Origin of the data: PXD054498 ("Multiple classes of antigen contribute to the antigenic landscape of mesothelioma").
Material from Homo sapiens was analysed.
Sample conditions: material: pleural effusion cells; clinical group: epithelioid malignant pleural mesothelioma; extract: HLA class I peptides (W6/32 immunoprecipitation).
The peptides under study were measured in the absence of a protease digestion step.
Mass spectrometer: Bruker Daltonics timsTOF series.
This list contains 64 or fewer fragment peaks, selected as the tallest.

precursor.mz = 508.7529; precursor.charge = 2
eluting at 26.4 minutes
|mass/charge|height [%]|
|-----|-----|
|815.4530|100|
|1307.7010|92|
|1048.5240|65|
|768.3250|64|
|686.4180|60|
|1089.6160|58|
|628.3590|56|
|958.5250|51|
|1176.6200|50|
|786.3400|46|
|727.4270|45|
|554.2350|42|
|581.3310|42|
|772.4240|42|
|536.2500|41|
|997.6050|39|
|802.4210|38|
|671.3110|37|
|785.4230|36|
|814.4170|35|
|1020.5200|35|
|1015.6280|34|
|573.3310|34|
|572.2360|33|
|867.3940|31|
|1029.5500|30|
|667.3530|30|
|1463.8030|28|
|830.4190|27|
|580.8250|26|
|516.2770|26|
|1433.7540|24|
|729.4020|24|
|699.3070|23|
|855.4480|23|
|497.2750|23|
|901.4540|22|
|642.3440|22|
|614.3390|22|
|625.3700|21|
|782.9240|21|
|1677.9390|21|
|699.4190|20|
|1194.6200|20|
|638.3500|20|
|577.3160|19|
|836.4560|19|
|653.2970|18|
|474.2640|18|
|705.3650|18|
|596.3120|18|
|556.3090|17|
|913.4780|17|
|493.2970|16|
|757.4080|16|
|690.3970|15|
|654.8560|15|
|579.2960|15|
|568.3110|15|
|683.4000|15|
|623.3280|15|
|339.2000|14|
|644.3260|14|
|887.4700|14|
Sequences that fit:
1. DVPHSYSVL, probability 0.99
Theoretical neutral mass: 1015.4975 Da; Intensity explained: 17%; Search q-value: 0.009; Source protein: Programmed cell death protein 4 (PDCD4, Q53EL6); Protein positions: 418-426; Taxon: Homo sapiens; Neutral mass: 1015.491 Da
Interpreted peaks: b5 (536.2500) | y5 (568.3110) | a6 (671.3110) | b6 (699.3070) | y6 (705.3650) | b7-H2O (768.3250) | b7 (786.3400) | y7 (802.4210) | b8-H2O (867.3940) | y8 (901.4540)